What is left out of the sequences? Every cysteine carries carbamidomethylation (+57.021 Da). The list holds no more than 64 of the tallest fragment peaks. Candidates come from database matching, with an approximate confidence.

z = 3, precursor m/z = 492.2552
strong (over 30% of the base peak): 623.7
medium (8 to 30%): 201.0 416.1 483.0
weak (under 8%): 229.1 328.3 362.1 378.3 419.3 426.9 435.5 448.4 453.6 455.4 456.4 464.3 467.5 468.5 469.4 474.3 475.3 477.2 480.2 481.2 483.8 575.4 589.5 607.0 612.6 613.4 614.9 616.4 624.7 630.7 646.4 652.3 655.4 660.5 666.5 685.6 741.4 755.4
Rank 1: DLPNEDK[+8.0142]PAFGQK[+8.0142], probability 60% / something unlisted, probability 40%
Explained peaks:
m/z 575.4: y10++
m/z 623.7: y11++
m/z 416.1: y11+++
m/z 229.1: b2
m/z 201.0: a2

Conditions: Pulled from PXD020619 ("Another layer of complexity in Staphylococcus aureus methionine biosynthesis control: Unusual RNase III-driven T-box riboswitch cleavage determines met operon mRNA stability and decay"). The sample analysed here came from Staphylococcus aureus subsp. aureus str. Newman. Cleavage enzyme: trypsin. Note that fragmentation was by CID. Expect fragment mass errors of up to 0.5 m/z.